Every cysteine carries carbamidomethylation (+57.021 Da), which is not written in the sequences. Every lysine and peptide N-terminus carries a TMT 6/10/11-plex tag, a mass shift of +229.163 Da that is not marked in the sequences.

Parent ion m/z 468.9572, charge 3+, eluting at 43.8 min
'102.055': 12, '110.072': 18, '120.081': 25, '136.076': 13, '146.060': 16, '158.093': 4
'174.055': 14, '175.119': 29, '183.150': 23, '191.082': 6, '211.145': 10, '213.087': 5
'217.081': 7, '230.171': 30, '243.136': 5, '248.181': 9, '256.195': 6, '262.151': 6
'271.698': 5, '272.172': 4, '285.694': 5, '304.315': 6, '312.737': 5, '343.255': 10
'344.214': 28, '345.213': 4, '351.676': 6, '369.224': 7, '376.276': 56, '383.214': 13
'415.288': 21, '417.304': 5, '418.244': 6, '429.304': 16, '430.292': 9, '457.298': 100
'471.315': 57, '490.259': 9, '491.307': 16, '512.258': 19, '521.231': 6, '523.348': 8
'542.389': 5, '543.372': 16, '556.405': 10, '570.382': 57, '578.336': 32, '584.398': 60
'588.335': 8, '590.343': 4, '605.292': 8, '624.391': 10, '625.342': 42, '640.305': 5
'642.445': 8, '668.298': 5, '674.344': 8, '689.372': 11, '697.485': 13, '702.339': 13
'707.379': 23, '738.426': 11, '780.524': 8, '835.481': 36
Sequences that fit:
#1 NLIPILEAHR	0.99
Modifications: only the fixed ones
Error: +3.3 ppm
Bond coverage: 8 of 9
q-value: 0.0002
From protein: Dedicator of cytokinesis 6 (Dock6, A0A8I6ANH8)
Residues: 1779-1788
Species: Rattus norvegicus
Order not fixed by the main ion series: A8-H9
Annotated peaks:
m/z 102.06: Imm-E
m/z 110.07: Imm-H
m/z 158.09: y1-17
m/z 175.12: y1
m/z 230.17: whole tag
m/z 344.21: b1
m/z 383.21: y3
m/z 418.24: y7^2
m/z 429.30: a2
m/z 457.30: b2
m/z 512.26: y4
m/z 542.39: a3
m/z 570.38: b3
m/z 625.34: y5
m/z 738.43: y6
m/z 780.52: b5
m/z 835.48: y7
Likely co-fragmented peptide: LQLLESDK (3+), giving y1 376.28, b2 471.32, y2 491.31, y3 578.34, b3 584.40, b4 697.49, y4 707.38

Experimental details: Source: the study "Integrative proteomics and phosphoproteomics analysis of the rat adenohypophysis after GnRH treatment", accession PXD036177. The sample was prepared from Rattus norvegicus. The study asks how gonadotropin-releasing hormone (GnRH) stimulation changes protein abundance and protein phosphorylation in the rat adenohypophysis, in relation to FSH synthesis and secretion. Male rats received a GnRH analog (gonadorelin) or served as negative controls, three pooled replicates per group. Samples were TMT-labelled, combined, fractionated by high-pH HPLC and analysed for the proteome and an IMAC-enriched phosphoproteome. Protease for the digest: trypsin. Note that the data were acquired on Q Exactive HF with HCD fragmentation.